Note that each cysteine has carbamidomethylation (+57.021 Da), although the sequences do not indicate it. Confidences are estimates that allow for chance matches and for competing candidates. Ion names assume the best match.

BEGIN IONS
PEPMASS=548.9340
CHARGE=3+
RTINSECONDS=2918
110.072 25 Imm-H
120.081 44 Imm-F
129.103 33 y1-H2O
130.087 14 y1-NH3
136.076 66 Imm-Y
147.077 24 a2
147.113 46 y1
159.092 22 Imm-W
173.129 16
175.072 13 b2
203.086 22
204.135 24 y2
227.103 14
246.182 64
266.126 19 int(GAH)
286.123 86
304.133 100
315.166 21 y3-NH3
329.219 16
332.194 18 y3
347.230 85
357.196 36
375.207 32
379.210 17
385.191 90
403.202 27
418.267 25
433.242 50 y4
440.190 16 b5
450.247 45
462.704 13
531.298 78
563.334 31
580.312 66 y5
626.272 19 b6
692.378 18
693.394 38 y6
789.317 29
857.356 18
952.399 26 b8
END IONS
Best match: SSGAHWYYLFTQGK
Assignment confidence: 99%
Modified residues: none
Monoisotopic mass: 1643.7732 Da
Matched intensity: 41%
Backbone bonds with an ion: 9 of 13
Source protein: Protein FAM187B (FAM187B, Q17R55)
Protein positions: 46-59
Observed mass: 1643.780 Da

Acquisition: Species: Homo sapiens. How were the ions fragmented? By HCD.